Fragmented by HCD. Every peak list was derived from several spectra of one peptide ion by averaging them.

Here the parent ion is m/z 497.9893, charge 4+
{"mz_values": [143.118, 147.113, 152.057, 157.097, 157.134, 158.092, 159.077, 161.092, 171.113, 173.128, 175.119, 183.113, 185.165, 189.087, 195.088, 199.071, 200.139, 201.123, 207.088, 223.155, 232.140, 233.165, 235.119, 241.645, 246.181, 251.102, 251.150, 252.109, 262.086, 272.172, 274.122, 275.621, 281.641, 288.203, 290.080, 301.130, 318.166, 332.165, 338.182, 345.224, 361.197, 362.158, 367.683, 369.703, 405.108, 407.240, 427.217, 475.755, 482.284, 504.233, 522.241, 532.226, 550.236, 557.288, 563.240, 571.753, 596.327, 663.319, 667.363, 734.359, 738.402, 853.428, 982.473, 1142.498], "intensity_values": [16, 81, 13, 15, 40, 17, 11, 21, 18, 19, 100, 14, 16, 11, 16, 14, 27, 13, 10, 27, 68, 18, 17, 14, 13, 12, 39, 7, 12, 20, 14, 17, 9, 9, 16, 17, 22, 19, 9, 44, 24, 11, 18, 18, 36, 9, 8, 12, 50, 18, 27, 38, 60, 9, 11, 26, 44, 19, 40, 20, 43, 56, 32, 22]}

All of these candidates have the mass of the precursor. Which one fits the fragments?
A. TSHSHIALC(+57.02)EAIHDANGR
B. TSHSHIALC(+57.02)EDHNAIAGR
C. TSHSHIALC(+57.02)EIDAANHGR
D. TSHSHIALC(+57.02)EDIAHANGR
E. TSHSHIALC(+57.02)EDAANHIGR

E
Count of matched b and y ions: 17 for A, 18 for B, 16 for C, 18 for D and 21 for E.

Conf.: 99%
Assigned peaks:
175.119  y1
232.140  y2
345.224  y3
482.284  y4
241.645  y4^2
596.327  y5
667.363  y6
738.402  y7
369.703  y7^2
853.428  y8
427.217  y8^2
982.473  y9
1142.498  y10
571.753  y10^2
189.087  b2
550.236  b5
275.621  b5^2
663.319  b6
332.165  b6^2
734.359  b7
367.683  b7^2
158.092  y1-NH3
563.240  y10-NH3^2
532.226  b5-H2O
161.092  a2
522.241  a5
143.118  internal IG-CO
171.113  internal IG
223.155  internal HI-CO
251.150  internal HI
252.109  internal NH
262.086  internal C(+57.02)E-CO
274.122  internal LC(+57.02)
290.080  internal C(+57.02)E
338.182  internal SHI
362.158  internal HSH
405.108  internal C(+57.02)ED